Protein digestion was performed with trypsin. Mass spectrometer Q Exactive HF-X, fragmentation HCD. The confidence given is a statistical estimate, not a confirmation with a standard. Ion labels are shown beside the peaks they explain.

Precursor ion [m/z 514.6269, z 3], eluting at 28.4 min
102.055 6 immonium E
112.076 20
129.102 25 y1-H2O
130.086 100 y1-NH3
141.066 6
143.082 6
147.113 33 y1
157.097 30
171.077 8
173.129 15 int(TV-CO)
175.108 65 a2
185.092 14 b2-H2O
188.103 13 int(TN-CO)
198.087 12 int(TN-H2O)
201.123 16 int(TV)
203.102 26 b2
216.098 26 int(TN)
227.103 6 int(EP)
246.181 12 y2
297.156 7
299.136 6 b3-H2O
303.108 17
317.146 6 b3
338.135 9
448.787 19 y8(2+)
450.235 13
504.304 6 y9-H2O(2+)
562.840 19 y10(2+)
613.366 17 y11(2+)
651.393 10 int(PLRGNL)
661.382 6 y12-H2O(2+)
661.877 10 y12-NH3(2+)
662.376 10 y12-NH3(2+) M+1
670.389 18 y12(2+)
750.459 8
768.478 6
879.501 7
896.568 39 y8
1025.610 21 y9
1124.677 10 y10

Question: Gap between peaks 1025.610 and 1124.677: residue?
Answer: The residue matching the gap of 99.067 is valine (V), residue mass 99.068.

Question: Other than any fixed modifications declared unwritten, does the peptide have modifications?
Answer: No, none.

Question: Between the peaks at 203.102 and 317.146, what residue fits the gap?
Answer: Delta = 114.044; match: asparagine (N) (residue mass 114.043).

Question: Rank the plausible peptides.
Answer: TTNTVEPLRGNLVK
P(correct): 99%
Next best: none

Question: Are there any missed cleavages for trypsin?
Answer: The enzyme failed to cut after R9, giving a count of 1.

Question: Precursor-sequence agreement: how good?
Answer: Theory gives m/z 514.6264; the error is then +1.0 ppm.